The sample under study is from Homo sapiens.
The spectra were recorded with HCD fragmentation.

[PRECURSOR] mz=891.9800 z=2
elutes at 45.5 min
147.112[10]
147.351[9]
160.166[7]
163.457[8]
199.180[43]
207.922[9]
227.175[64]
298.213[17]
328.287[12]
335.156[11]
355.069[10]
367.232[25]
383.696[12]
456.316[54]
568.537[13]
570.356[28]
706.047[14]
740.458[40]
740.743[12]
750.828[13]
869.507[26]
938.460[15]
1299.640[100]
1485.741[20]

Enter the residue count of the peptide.
The peptide is 17 residues long.

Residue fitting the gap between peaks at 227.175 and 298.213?
Delta = 71.038; match: alanine (A) (residue mass 71.037).

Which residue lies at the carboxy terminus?
Lysine, i.e. K.

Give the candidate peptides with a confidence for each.
1. ILASVGEDEEGINPLVK: strong

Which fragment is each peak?
y1	147.112
a2	199.180
b2	227.175
b3	298.213
b4-H2O	367.232
y4	456.316
y5	570.356
y7	740.458
y8	869.507
y12	1299.640
y14	1485.741

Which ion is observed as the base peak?
At m/z 1299.640: y12, corresponding to the last 12 residues (GEDEEGINPLVK), charge 1+.

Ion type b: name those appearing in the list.
b2 and b3.

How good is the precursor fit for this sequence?
Against the calculated m/z of 891.9778, the error is +2.4 ppm.